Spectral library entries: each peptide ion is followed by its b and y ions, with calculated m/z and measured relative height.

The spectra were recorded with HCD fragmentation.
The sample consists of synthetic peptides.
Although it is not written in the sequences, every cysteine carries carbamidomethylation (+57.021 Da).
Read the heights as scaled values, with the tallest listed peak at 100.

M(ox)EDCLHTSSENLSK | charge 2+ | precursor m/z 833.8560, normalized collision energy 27
> 147.113 26 y1
> 234.145 79 y2
> 277.085 18 b2
> 347.229 18 y3
> 392.112 28 b3
> 461.272 32 y4
> 501.746 5 y9(2+)
> 552.143 24 b4
> 558.288 3 y10(2+)
> 590.314 7 y5
> 603.724 5 b10(2+)
> 638.304 36 y11(2+)
> 660.745 43 b11(2+)
> 665.227 20 b5
> 677.346 21 y6
> 695.817 63 y12(2+)
> 717.287 18 b12(2+)
> 760.338 9 y13(2+)
> 760.803 17 b13(2+)
> 764.378 52 y7
> 865.426 91 y8
> 903.333 21 b7
> 990.366 9 b8
> 1002.485 100 y9
> 1077.398 4 b9
> 1115.569 24 y10
> 1206.440 18 b10
> 1275.600 16 y11
> 1320.483 19 b11
> 1390.627 14 y12
> 1433.567 35 b12
> 1520.599 12 b13

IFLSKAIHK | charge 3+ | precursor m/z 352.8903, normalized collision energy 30
> 147.113 100 y1
> 261.160 30 b2
> 284.172 55 y2
> 298.698 6 y5(2+)
> 342.214 29 y6(2+)
> 397.256 17 y3
> 398.756 30 y7(2+)
> 468.293 36 y4
> 472.290 30 y8(2+)
> 596.388 17 y5
> 660.408 8 b6
> 683.420 86 y6
> 796.504 13 y7

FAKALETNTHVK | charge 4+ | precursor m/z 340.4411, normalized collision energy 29
> 147.113 100 y1
> 192.124 12 y3(2+)
> 219.113 12 b2
> 242.648 19 y4(2+)
> 246.181 62 y2
> 299.669 19 y5(2+)
> 350.193 31 y6(2+)
> 380.884 25 y10(3+)
> 381.213 19 b7(2+)
> 383.240 56 y3
> 404.563 31 y11(3+)
> 418.245 38 b4
> 471.256 19 y8(2+)
> 484.288 69 y4
> 506.775 25 y9(2+)
> 531.329 12 b5
> 570.822 19 y10(2+)
> 598.331 50 y5
> 660.372 6 b6
> 699.378 81 y6
> 828.421 62 y7
> 941.505 6 y8

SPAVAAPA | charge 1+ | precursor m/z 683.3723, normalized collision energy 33
> 185.092 22 b2
> 187.108 52 y2
> 256.129 100 b3
> 258.145 14 y3
> 329.182 12 y4
> 355.198 58 b4
> 426.235 91 b5
> 497.272 52 b6

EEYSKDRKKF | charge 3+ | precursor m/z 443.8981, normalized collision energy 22
> 166.086 21 y1
> 259.092 17 b2
> 289.692 33 y4(2+)
> 347.206 38 y5(2+)
> 454.769 24 y7(2+)
> 536.301 100 y8(2+)
> 582.804 58 b9(2+)
> 600.822 13 y9(2+)
> 752.310 13 b6

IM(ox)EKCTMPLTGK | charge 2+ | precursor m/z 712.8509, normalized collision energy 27
> 147.113 21 y1
> 204.134 55 y2
> 261.127 27 b2
> 305.182 64 y3
> 390.169 22 b3
> 418.266 11 y4
> 515.319 100 y5
> 518.264 16 b4
> 582.791 17 y10(2+)
> 611.287 10 b10(2+)
> 646.359 12 y6
> 656.309 77 y11(2+)
> 747.407 18 y7
> 779.343 9 b6
> 907.438 60 y8
> 910.383 45 b7
> 1035.533 26 y9
> 1120.520 17 b9
> 1164.575 50 y10
> 1221.568 17 b10
> 1278.589 14 b11

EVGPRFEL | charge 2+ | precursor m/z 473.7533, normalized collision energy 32
> 132.102 21 y1
> 229.118 5 b2
> 261.145 2 y2
> 331.187 3 y5(2+)
> 359.698 2 y6(2+)
> 539.294 1 b5
> 564.314 3 y4
> 661.367 15 y5
> 686.362 2 b6
> 718.388 100 y6
> 815.405 4 b7
> 817.457 4 y7

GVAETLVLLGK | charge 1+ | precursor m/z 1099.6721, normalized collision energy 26
> 204.134 3 y2
> 317.218 6 y3
> 357.177 5 b4
> 430.302 54 y4
> 458.225 5 b5
> 529.371 24 y5
> 571.309 40 b6
> 670.377 68 b7
> 743.503 14 y7
> 783.461 100 b8
> 872.545 6 y8
> 896.545 62 b9
> 943.582 7 y9
> 953.567 19 b10

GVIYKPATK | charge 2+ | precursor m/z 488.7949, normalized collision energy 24
> 147.113 7 y1
> 157.097 17 b2
> 248.160 3 y2
> 270.181 21 b3
> 354.208 7 y6(2+)
> 410.750 100 y7(2+)
> 416.250 21 y4
> 433.245 4 b4
> 460.284 5 y8(2+)
> 544.345 22 y5
> 707.409 69 y6
> 729.429 2 b7
> 820.493 40 y7
> 830.477 5 b8

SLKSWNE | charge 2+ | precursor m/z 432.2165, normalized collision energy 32
> 148.060 79 y1
> 201.123 40 b2
> 262.103 24 y2
> 329.218 11 b3
> 358.690 4 b6(2+)
> 416.250 25 b4
> 602.330 12 b5
> 663.310 100 y5
> 716.373 7 b6

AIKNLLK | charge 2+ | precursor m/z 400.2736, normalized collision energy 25
> 147.113 34 y1
> 185.128 21 b2
> 260.197 7 y2
> 308.213 19 y5(2+)
> 313.223 8 b3
> 364.755 30 y6(2+)
> 373.281 4 y3
> 427.266 4 b4
> 487.324 23 y4
> 540.350 15 b5
> 615.419 100 y5
> 653.434 9 b6
> 728.503 5 y6

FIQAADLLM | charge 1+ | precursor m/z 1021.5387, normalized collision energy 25
> 261.160 6 b2
> 389.218 28 b3
> 460.255 23 b4
> 531.293 16 b5
> 633.328 4 y6
> 646.320 67 b6
> 759.404 100 b7
> 761.386 7 y7
> 872.488 48 b8

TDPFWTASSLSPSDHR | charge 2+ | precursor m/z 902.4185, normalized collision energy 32
> 175.119 17 y1
> 217.082 6 b2
> 312.178 100 y2
> 314.135 13 b3
> 427.205 2 y3
> 461.203 18 b4
> 514.237 8 y4
> 528.757 2 y10(2+)
> 611.290 32 y5
> 647.282 13 b5
> 672.321 7 y12(2+)
> 698.322 34 y6
> 748.330 8 b6
> 794.381 16 y14(2+)
> 811.406 15 y7
> 819.367 4 b7
> 898.438 22 y8
> 906.399 2 b8
> 985.470 40 y9
> 993.431 2 b9
> 1056.507 42 y10
> 1157.555 58 y11
> 1343.634 22 y12
> 1490.702 5 y13
> 1492.659 3 b14
> 1587.755 2 y14

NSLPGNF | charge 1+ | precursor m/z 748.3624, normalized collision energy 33
> 202.082 8 b2
> 280.129 23 y2
> 315.166 14 b3
> 337.151 8 y3
> 434.203 100 y4
> 547.287 7 y5